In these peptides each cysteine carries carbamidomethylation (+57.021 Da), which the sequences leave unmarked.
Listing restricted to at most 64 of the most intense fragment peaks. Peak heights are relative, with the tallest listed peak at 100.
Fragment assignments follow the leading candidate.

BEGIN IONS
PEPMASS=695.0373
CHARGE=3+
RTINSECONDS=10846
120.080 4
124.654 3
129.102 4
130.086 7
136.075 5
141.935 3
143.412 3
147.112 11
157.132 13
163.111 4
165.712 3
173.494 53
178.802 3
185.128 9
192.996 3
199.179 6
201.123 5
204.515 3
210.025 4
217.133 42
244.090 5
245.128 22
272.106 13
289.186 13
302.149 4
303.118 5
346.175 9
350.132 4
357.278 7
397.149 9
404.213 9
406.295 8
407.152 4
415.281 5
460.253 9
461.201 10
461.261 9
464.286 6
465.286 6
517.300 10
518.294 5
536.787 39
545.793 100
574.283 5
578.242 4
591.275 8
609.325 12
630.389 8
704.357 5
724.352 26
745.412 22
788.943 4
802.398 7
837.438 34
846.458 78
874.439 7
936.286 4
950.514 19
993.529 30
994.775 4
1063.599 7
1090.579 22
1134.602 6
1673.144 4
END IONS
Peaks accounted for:
147.112	y1
609.325	y5
724.352	y6
837.438	y7
950.514	y8
1063.599	y9
185.128	b2
591.275	b5
704.357	b6
129.102	y1-H2O
130.086	y1-NH3
157.132	a2
350.132	int SDF
407.152	int QDY
120.080	imm(F)
136.075	imm(Y)
Candidate: AIQDYLSTQLLLDSDFLK
Estimated confidence: 0.99
Calculated monoisotopic mass: 2082.0885 Da
Precursor mass error: +0.8 ppm
Matched intensity: 21%
Backbone bonds with an ion: 9 of 17
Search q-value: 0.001
Protein: Phosphatidylinositol 3,4,5-trisphosphate 5-phosphatase 1 (Inpp5d, Q9ES52)
Location: 186-203
Protein's organism: Mus musculus
Precursor neutral mass: 2082.090 Da
Order not fixed by the main ion series: A1-I2, Q3-Y5, S7-Q9, S14-L17

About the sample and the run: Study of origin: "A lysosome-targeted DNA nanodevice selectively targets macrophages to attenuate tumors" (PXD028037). In terms of species, the sample is from Mus musculus. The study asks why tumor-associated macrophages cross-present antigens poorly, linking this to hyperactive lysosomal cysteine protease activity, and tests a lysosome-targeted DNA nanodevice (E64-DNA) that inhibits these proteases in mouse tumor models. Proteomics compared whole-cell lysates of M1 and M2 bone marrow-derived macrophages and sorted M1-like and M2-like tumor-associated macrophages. Peptides were produced with trypsin as the protease. Recorded with HCD fragmentation (instrument: Orbitrap Fusion Lumos).